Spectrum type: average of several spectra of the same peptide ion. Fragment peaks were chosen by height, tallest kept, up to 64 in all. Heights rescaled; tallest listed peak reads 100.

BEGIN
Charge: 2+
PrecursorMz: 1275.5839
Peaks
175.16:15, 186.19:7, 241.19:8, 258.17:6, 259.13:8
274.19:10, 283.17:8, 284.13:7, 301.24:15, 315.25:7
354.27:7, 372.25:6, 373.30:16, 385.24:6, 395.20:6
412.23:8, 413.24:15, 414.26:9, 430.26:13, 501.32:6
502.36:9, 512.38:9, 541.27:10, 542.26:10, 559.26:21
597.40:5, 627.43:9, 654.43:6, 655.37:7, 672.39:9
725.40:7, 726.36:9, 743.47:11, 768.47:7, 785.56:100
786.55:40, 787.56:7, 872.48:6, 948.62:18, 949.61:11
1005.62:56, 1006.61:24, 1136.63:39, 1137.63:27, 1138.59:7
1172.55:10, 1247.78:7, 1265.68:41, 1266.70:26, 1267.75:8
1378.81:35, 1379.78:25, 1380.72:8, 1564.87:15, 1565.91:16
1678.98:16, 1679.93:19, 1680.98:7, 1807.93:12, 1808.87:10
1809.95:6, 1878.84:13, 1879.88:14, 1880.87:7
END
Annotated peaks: 175.16 y1, 274.19 y2, 283.17 b3-H2O, 301.24 b3, 373.30 y3, 412.23 b4-H2O, 413.24 b4-NH3, 430.26 b4, 502.36 y4, 541.27 b5-H2O, 542.26 b5-NH3, 559.26 b5, 654.43 b6-H2O, 655.37 b6-NH3, 672.39 b6, 725.40 b7-H2O, 726.36 b7-NH3, 743.47 b7, 768.47 y6-NH3, 785.56 y6, 786.55 y6+i, 872.48 b8, 948.62 y7, 949.61 y7+i, 1005.62 y8, 1006.61 y8+i, 1136.63 y9, 1137.63 y9+i, 1172.55 b10, 1247.78 y10-H2O, 1265.68 y10, 1378.81 y11, 1379.78 y11+i, 1564.87 y12, 1565.91 y12+i, 1678.98 y13, 1679.93 y13+i, 1807.93 y14, 1808.87 y14+i, 1878.84 y15, 1879.88 y15+i
Leading candidate: DGQEEIAENWLEMGYPWEVVR
Estimated probability: 0.99
Modifications: none; Bond coverage: 17 of 20

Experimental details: Material from Zea mays was analysed. The data were collected using HCD fragmentation. Fragment tolerance: 0.5 m/z.